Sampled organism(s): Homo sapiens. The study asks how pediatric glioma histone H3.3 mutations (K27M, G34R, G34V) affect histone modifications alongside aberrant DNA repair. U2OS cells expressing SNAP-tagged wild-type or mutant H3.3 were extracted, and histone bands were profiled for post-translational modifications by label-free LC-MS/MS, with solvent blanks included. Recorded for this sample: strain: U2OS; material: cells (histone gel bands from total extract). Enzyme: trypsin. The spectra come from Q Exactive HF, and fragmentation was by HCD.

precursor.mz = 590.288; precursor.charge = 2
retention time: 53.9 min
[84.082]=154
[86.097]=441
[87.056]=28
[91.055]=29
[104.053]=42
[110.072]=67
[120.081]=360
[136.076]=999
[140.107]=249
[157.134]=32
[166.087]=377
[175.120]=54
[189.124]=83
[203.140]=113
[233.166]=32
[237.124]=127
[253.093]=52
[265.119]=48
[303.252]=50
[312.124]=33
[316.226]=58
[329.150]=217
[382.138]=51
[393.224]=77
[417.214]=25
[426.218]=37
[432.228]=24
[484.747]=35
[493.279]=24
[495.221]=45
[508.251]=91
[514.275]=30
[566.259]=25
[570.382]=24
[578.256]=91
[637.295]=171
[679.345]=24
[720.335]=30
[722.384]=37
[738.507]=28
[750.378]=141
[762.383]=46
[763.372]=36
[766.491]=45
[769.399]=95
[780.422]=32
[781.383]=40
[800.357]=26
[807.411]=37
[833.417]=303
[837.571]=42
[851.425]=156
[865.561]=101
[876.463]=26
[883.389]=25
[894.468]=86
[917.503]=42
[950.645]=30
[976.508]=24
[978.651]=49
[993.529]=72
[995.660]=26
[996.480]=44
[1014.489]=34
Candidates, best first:
1. AK(prop)HDELTYF | 85%
Elemental formula: C55H78N12O17; Share of listed intensity explained: 65%; Cleavages seen: 6 of 8; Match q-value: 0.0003; From protein: Cystatin-B (CSTB, P04080); Residues: 90-98; Protein's organism: Homo sapiens; Precursor neutral mass: 1178.561 Da; Order taken from the database: A1-H3
Fragment assignments:
86.097,immonium L/I
110.072,immonium H
120.081,immonium F
136.076,immonium Y
166.087,y1
237.124,internal TY-CO
253.093,internal HD
265.119,internal TY
329.150,y2
382.138,internal HDE
393.224,b3
417.214,b7-H2O++
426.218,b7++
495.221,internal HDEL
508.251,b4
566.259,internal K(prop)HDE
637.295,b5
722.384,a6
750.378,b6
833.417,b7-H2O
851.425,b7
996.480,b8-H2O
1014.489,b8